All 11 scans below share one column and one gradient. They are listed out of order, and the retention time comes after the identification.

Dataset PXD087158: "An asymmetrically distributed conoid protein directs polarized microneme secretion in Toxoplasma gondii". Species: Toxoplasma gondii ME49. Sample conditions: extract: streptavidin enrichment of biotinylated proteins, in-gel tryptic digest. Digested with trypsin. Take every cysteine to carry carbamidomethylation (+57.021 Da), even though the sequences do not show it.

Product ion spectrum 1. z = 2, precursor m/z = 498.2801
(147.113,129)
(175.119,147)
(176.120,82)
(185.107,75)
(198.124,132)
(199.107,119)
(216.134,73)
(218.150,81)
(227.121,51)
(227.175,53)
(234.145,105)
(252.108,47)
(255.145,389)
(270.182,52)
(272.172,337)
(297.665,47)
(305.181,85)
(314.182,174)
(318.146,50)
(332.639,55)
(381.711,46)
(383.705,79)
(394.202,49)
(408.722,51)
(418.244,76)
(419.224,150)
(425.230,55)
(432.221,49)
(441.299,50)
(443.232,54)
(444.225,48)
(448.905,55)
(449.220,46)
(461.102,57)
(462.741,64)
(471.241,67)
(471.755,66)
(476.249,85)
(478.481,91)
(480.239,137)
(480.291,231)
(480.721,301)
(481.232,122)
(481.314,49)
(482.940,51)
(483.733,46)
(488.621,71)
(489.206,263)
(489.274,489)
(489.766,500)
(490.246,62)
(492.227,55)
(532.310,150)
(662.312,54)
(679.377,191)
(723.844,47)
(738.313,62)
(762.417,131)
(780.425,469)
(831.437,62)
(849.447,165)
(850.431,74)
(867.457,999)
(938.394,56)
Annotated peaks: {"y1 +K": 147.113, "y2 +S": 234.145, "y3 +A": 305.181, "y4 +N": 419.224, "y5 +L": 532.310, "y6 +F": 679.377, "y7 +T": 780.425, "y8 +S": 867.457, "b2 +KS": 216.134, "b7": 762.417, "b7++": 381.711, "b8 +S": 849.447, "b8++": 425.230, "y8-NH3": 850.431, "b2-H2O": 198.124, "b2-NH3": 199.107, "b8-H2O": 831.437, "precursor-H2O++": 489.274, "precursor-NH3++": 489.766, "internal-TFLN": 476.249}
Sequences that fit:
1. KSTFLNASK	99%
RT (min): 12.2

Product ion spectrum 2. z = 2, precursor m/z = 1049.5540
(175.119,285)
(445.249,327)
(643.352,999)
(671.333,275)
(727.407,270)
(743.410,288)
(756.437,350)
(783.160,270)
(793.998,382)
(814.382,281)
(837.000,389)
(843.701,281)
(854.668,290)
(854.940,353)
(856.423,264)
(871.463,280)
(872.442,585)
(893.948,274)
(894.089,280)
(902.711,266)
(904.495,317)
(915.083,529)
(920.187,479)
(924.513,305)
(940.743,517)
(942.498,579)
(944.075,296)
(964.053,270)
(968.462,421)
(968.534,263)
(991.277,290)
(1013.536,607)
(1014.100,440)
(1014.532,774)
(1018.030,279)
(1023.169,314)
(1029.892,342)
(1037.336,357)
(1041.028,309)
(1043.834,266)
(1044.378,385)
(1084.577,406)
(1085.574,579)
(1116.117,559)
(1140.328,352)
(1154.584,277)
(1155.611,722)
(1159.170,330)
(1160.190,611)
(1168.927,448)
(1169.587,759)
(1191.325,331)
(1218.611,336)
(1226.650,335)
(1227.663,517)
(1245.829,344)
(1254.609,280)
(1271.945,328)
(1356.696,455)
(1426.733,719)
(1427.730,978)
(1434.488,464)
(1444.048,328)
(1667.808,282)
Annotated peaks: {"y1 +R": 175.119, "y7": 643.352, "y8 +I": 756.437, "y9 +D": 871.463, "y10 +A": 942.498, "y11 +A": 1013.536, "y12 +A": 1084.577, "y13 +A": 1155.611, "y14 +A": 1226.650, "y16 +AE": 1426.733, "b4": 445.249, "b7 +QVA": 743.410, "b10 +EAA": 1014.532, "b11 +A": 1085.574, "precursor-NH3++": 1041.028, "y16 iso1": 1427.730}
Sequences that fit:
1. SLMLQVAEAAAAADIGPGASVR	99%
RT (min): 80.8

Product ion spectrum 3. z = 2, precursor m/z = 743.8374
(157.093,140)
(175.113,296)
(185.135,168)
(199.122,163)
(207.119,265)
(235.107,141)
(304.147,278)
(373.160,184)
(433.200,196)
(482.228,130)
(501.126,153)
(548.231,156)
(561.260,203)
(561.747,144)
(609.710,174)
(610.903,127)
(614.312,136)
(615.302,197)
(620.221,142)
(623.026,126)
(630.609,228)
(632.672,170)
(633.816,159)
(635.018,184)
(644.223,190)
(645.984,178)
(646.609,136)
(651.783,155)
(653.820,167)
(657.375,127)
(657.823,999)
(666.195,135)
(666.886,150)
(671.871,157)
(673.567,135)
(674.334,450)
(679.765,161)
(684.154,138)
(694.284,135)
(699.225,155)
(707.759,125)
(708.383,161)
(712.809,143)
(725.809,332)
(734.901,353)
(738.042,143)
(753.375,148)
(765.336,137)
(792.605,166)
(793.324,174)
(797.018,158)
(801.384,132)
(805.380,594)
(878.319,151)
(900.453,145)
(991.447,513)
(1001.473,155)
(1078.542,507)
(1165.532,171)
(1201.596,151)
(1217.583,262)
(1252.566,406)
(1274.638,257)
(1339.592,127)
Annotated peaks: {"y3 +EER": 433.200, "y4 +Q": 561.260, "y5 +L": 674.334, "y6 +M": 805.380, "y7 +W": 991.447, "y9 +SS": 1165.532, "y10 +S": 1252.566, "y11 +S": 1339.592, "b2 +FS": 235.107}
Sequences that fit:
1. FSSSSWMLQEER	99%
RT (min): 48.0

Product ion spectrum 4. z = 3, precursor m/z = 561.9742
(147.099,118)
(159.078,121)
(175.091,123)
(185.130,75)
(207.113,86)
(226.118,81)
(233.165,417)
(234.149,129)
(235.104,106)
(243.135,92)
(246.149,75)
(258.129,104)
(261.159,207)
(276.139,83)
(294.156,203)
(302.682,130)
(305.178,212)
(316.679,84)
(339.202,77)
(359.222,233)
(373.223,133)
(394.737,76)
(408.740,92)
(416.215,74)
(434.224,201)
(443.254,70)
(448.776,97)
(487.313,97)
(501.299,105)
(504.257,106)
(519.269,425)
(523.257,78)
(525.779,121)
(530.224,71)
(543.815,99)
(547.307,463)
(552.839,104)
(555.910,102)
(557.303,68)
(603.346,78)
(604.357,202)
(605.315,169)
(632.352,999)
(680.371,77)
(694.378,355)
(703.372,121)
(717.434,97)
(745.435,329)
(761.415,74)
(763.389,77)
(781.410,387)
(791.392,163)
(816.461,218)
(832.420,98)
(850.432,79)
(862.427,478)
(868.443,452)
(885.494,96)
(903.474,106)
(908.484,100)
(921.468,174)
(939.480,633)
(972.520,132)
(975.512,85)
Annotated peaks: {"y3 +ASK": 305.178, "y4 +E": 434.224, "y5 +L": 547.307, "y6 +F": 694.378, "y7 +S": 781.410, "y8 +S": 868.443, "y9 +A": 939.480, "b3 +GVH": 294.156, "b5 +PQ": 519.269, "b6 +L": 632.352, "b6++": 316.679, "b7 +I": 745.435, "b7++": 373.223, "b8++ +A": 408.740, "y4-H2O": 416.215, "y8-H2O": 850.432, "y9-H2O": 921.468, "b9-H2O": 885.494, "b9-H2O++": 443.254, "b10-H2O": 972.520, "a6": 604.357, "internal-IA": 185.130, "internal-PQ": 226.118, "internal-FL-CO": 233.165, "internal-LE": 243.135, "internal-FL": 261.159, "internal-PQL": 339.202}
Sequences that fit:
1. GVHPQLIASSFLEASK	99%
RT (min): 54.2

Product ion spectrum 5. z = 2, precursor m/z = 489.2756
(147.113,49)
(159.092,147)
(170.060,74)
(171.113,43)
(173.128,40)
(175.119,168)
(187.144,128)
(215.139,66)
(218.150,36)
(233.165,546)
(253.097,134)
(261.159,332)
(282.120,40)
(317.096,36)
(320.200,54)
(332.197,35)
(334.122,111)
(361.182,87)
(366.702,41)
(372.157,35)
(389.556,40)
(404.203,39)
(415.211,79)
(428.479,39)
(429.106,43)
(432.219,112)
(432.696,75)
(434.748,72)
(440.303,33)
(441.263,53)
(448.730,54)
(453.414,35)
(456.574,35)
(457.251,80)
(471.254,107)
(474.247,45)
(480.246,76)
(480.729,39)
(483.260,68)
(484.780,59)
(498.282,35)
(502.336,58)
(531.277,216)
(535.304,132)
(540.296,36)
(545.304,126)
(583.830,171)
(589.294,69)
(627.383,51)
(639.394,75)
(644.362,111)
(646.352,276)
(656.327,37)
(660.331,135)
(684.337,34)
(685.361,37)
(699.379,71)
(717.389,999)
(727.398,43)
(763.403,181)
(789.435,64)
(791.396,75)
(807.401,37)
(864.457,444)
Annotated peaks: {"y1 +R": 175.119, "y3 +GE": 361.182, "y4 +A": 432.219, "y5 +L": 545.304, "y6 +T": 646.352, "y7 +A": 717.389, "y8 +F": 864.457, "b2 +IF": 261.159, "b3 +A": 332.197, "y7-H2O": 699.379, "a2": 233.165, "internal-TL-CO": 187.144, "internal-TL": 215.139}
Sequences that fit:
1. IFATLAGER	99%
RT (min): 34.5

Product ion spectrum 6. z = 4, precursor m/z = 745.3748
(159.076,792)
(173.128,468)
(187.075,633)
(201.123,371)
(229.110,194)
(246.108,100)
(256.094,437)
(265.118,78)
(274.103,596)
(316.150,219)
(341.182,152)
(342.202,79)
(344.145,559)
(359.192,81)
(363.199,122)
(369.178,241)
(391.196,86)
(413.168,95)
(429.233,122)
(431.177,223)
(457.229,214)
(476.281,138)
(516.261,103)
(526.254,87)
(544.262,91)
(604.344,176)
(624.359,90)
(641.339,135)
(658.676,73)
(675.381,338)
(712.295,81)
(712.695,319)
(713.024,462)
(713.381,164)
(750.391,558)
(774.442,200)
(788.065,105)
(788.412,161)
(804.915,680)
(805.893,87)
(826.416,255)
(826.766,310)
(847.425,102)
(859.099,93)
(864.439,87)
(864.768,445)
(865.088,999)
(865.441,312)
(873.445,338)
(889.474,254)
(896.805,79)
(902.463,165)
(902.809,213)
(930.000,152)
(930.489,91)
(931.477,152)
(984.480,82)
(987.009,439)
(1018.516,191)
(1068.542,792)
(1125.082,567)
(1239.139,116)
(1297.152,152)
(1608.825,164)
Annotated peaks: {"y3 +STR": 363.199, "y4 +L": 476.281, "y5 +Q": 604.344, "y6 +A": 675.381, "y7 +V": 774.442, "y8 +D": 889.474, "y9 +E": 1018.516, "y14": 1608.825, "y14++": 804.915, "y15++ +H": 873.445, "y17++ +NL": 987.009, "y18++ +Y": 1068.542, "y18+++": 712.695, "y19++ +I": 1125.082, "y19+++": 750.391, "y21++ +DI": 1239.139, "y22+++ +D": 864.768, "y23+++ +L": 902.463, "y24+++ +S": 931.477, "b3 +DAS": 274.103, "y15-H2O++": 864.439, "b3-H2O": 256.094, "b4-H2O": 369.178, "a2": 159.076, "a3": 246.108, "internal-SL-CO": 173.128, "internal-SL": 201.123, "internal-TY": 265.118, "internal-SLD": 316.150, "internal-TKE-H2O": 341.182, "internal-DII": 342.202, "internal-LDD": 344.145, "internal-TKE": 359.192, "internal-IYN": 391.196, "internal-SLDD": 431.177, "internal-LDDI": 457.229, "y18+++ iso1": 713.024}
Sequences that fit:
1. DASLDDIIYNLHPTYTKEDVAQLSTR	99%
RT (min): 70.6

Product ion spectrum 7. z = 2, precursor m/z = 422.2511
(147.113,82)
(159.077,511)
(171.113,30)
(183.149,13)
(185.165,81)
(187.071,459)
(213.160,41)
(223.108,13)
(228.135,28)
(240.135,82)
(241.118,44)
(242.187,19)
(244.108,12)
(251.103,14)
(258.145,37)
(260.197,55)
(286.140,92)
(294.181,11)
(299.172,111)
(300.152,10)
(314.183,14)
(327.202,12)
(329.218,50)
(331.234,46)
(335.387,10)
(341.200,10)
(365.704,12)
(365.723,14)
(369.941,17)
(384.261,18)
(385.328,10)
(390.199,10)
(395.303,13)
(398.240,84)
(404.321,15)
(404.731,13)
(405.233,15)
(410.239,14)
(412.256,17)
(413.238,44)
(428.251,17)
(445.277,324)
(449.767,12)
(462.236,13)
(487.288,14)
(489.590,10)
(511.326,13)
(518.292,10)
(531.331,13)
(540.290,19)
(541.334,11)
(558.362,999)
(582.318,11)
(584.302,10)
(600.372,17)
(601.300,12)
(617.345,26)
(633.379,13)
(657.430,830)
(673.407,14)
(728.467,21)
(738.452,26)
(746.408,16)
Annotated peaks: {"y1 +K": 147.113, "y2 +L": 260.197, "y3 +A": 331.234, "y4 +N": 445.277, "y5 +I": 558.362, "y6 +V": 657.430, "y6++": 329.218, "y7 +A": 728.467, "b2 +DA": 187.071, "b3 +V": 286.140, "b6 +INA": 584.302, "y2-H2O": 242.187, "y4-NH3": 428.251, "y5-NH3": 541.334, "a2": 159.077, "a3": 258.145, "internal-AV": 171.113, "internal-VI-CO": 185.165, "internal-VI": 213.160, "internal-IN": 228.135, "internal-INA": 299.172, "internal-VIN": 327.202, "internal-AVIN": 398.240, "internal-INAL": 412.256}
Sequences that fit:
1. DAVINALK	99%
RT (min): 32.6

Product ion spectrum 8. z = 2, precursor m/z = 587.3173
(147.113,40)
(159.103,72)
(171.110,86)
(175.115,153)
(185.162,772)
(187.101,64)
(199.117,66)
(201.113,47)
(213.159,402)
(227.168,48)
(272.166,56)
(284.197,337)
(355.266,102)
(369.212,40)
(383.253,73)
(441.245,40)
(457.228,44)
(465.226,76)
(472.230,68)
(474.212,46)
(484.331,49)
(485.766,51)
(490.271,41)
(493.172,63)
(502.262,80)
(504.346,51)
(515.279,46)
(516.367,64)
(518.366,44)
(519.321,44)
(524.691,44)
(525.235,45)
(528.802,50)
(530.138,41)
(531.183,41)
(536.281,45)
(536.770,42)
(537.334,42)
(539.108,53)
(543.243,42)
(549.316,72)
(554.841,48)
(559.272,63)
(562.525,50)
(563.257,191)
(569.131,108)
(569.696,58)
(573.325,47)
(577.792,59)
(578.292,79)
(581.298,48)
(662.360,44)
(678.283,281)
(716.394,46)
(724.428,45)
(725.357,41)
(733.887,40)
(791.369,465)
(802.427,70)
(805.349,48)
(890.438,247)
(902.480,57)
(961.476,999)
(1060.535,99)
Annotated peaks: {"y4": 563.257, "y5 +D": 678.283, "y6 +I": 791.369, "y7 +V": 890.438, "y8 +A": 961.476, "y9 +V": 1060.535, "b2 +IV": 213.159, "b3 +A": 284.197, "y8-H2O++": 472.230, "a2": 185.162}
Sequences that fit:
1. IVAVIDSWDR	99%
RT (min): 51.9

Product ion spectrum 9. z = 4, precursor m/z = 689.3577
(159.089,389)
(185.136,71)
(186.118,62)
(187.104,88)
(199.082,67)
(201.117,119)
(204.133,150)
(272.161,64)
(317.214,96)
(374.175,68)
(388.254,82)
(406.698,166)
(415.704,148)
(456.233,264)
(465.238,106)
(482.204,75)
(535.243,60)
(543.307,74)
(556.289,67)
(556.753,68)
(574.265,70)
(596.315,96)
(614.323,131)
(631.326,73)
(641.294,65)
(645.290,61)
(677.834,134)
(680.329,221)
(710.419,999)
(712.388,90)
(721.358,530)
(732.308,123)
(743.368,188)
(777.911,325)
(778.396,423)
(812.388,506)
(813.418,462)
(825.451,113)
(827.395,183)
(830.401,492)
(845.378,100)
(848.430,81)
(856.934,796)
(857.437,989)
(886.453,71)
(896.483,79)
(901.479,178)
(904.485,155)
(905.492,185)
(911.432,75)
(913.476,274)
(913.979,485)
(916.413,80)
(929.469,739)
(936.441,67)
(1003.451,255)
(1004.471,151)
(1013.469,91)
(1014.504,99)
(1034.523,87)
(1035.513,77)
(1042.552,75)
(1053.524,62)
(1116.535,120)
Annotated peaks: {"y2 +GK": 204.133, "y4 +AL": 388.254, "y7 +PPQ": 710.419, "y8 +D": 825.451, "y9 +A": 896.483, "y12++ +TGH": 596.315, "y13++ +Y": 677.834, "y14++ +S": 721.358, "y16++ +AL": 813.418, "y17++ +S": 856.934, "y18++ +I": 913.476, "b6": 614.323, "b7 +E": 743.368, "b8 +S": 830.401, "b8++": 415.704, "b9 +V": 929.469, "b9++": 465.238, "b10 +I": 1042.552, "y4-NH3++": 186.118, "b8-H2O": 812.388, "b8-H2O++": 406.698, "b9-H2O++": 456.233, "b11-H2O++": 556.289, "a9": 901.479, "internal-ISA": 272.161, "y17++ iso1": 857.437, "y18++ iso1": 913.979}
Sequences that fit:
1. GRLESAESVISALSYTGHADPPQALGK	99%
RT (min): 61.3

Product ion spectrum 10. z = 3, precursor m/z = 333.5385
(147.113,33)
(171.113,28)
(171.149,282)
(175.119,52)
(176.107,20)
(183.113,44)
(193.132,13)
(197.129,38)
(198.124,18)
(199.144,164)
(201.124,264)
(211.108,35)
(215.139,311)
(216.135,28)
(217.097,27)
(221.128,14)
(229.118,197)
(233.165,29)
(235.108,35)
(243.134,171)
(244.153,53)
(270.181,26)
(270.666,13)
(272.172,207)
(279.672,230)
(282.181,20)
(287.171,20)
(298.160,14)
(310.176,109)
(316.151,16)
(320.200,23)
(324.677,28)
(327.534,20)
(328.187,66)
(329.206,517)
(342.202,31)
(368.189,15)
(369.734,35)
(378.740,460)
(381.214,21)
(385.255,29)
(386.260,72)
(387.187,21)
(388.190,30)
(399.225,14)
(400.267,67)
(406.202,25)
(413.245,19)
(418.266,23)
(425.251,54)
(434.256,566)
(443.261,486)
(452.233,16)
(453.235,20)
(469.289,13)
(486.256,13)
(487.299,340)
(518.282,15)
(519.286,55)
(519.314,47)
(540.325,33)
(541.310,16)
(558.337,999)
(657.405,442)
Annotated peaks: {"y1 +R": 175.119, "y2 +P": 272.172, "y3 +K": 400.267, "y4 +S": 487.299, "y4++": 244.153, "y5 +A": 558.337, "y5++": 279.672, "y6 +V": 657.405, "y6++": 329.206, "y7++ +V": 378.740, "y8++ +E": 443.261, "b2 +LE": 243.134, "b3 +V": 342.202, "y4-H2O": 469.289, "y5-H2O": 540.325, "y5-NH3": 541.310, "y5-H2O++": 270.666, "y6-H2O++": 320.200, "y7-H2O++": 369.734, "y8-H2O++": 434.256, "a2": 215.139, "precursor-H2O+++": 327.534, "internal-VA": 171.113, "internal-VV-CO": 171.149, "internal-SK-H2O": 198.124, "internal-VV": 199.144, "internal-EV-CO": 201.124, "internal-EV-H2O": 211.108, "internal-SK": 216.135, "internal-EV": 229.118, "internal-VVA": 270.181, "internal-ASK": 287.171, "internal-EVV-H2O": 310.176, "internal-EVV": 328.187, "internal-EVVA": 399.225}
Sequences that fit:
1. LEVVASKPR	99%
RT (min): 13.7

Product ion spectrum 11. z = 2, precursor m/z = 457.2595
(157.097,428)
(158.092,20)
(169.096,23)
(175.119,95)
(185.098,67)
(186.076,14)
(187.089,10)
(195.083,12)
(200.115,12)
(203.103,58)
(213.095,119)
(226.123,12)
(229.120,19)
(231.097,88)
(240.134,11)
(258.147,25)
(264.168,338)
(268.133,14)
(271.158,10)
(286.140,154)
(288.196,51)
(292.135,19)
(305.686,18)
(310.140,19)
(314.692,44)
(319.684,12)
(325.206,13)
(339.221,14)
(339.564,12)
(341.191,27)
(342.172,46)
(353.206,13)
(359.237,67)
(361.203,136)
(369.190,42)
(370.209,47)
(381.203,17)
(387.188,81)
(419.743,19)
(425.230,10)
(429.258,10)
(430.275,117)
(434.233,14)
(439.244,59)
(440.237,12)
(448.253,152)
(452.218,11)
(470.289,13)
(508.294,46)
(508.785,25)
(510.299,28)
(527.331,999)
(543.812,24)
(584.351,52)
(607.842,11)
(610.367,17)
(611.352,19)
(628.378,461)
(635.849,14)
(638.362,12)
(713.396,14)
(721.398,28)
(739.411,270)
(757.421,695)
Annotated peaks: {"y1 +R": 175.119, "y3 +AI": 359.237, "y4 +A": 430.275, "y5 +P": 527.331, "y5++": 264.168, "y6 +T": 628.378, "y6++": 314.692, "y7 +E": 757.421, "b2 +GV": 157.097, "b3 +E": 286.140, "b4 +T": 387.188, "y1-NH3": 158.092, "y5-NH3": 510.299, "y6-H2O": 610.367, "y6-NH3": 611.352, "y6-H2O++": 305.686, "y7-H2O++": 370.209, "y8-H2O++": 419.743, "b3-H2O": 268.133, "a3": 258.147, "precursor-H2O++": 448.253, "internal-PA": 169.096, "internal-ET-CO": 203.103, "internal-VE": 229.120, "internal-ET": 231.097, "internal-PAA": 240.134}
Sequences that fit:
1. GVETPAAIR	99%
RT (min): 21.9